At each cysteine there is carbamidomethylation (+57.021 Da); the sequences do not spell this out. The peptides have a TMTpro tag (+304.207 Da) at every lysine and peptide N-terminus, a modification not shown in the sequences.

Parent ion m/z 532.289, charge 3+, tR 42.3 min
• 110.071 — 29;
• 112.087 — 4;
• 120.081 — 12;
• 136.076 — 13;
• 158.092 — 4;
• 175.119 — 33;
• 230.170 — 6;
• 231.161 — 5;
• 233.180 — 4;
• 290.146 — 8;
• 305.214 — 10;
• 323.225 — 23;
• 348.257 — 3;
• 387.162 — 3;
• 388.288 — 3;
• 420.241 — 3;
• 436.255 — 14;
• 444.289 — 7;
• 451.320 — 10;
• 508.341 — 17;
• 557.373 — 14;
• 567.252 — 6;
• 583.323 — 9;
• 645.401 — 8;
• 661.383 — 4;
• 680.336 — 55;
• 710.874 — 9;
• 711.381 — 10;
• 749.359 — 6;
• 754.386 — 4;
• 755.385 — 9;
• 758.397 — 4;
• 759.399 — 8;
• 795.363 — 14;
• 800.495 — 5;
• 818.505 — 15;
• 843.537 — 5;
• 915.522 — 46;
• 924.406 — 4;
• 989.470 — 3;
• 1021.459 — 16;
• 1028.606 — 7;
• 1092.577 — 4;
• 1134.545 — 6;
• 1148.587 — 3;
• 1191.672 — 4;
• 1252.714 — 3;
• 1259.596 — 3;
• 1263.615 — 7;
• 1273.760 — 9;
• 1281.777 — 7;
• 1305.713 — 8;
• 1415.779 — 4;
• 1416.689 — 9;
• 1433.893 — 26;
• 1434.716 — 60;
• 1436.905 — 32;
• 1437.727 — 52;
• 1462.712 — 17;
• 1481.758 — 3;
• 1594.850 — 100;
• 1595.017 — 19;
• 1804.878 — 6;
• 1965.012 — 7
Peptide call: RLPEN[Deamidated]LYNDR (99%)
Theoretical neutral mass: 1593.8436 Da | Explained intensity: 45% | Residues the ladder does not order: none
Peak labels: 1594.850 is parent | 680.336 is y5 | 915.522 is b5 | 175.119 is y1 | 1021.459 is y8 | 557.373 is b2-NH3 | 795.363 is y6 | 136.076 is imm. Y | 711.381 is b9++ 13C | 305.214 is intact tag | 710.874 is b9++ | 1305.713 is b8 | 290.146 is y2 | 1028.606 is b6 | 1134.545 is y9 | 567.252 is y4 | 800.495 is b4 | 231.161 is b1++ | 158.092 is y1-NH3 | 924.406 is y7 | 1191.672 is b7 | 112.087 is imm. R-NH3 | 387.162 is y3-NH3

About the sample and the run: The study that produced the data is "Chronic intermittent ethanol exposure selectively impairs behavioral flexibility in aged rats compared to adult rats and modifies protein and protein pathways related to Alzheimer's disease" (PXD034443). The sample was prepared from Rattus norvegicus. Experimental condition: material: hippocampus; time: aged (70 weeks old at start); tmt mix: ethanol gavage and water gavage rats; fraction: 19. Proteins were subjected to digestion with trypsin. Run on Q Exactive HF.